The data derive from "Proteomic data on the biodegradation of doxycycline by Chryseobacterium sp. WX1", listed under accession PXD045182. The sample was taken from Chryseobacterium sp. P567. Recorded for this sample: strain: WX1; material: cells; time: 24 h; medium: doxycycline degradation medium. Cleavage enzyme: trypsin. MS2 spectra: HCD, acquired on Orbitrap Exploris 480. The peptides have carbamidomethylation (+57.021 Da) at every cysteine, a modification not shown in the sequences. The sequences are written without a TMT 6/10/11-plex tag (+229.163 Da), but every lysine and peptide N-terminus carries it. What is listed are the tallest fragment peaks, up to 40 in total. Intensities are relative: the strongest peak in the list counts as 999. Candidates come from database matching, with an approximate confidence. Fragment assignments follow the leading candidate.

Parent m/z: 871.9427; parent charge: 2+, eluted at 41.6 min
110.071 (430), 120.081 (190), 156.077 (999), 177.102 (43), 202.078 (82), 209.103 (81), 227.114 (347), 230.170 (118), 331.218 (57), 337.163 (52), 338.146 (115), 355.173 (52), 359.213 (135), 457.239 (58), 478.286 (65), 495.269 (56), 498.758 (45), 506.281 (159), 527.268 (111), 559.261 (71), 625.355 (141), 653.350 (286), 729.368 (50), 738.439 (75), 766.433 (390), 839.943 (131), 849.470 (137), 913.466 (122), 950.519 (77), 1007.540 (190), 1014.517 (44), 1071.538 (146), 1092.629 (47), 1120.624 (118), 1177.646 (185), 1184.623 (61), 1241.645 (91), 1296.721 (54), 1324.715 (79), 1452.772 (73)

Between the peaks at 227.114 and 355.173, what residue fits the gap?
The peaks are 128.059 apart, matching glutamine (Q) with residue mass 128.059.

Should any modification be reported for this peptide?
Yes, this peptide carries oxidation on M5.

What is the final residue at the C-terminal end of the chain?
Histidine (H)

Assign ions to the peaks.
156.077: y1 +H; 227.114: y2 +A; 355.173: y3 +Q; 559.261: y5 +GF; 729.368: y7 +GL; 359.213: b1 +E; 506.281: b2 +F; 653.350: b3 +F; 766.433: b4 +L; 913.466: b5 +M[Oxidation]; 1014.517: b6 +T; 1071.538: b7 +G; 1184.623: b8 +L; 1241.645: b9 +G; 209.103: y2-H2O; 337.163: y3-H2O; 338.146: y3-NH3; 849.470: b5-CH4SO; 950.519: b6-CH4SO; 1007.540: b7-CH4SO; 1120.624: b8-CH4SO; 1177.646: b9-CH4SO; 1324.715: b10-CH4SO; 1452.772: b11-CH4SO; 331.218: a1; 478.286: a2; 625.355: a3; 738.439: a4; 839.943: precursor-CH4SO^2+; 110.071: imm. H; 120.081: imm. F; 230.170: whole tag

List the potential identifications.
EFFLM[Oxidation]TGLGFQAH
How sure: high
Alternatives: n/a

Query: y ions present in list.
y1, y2, y3, y5 and y7.

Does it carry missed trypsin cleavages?
No missed cleavages.

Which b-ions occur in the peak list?
b1, b2, b3, b4, b5, b6, b7, b8 and b9.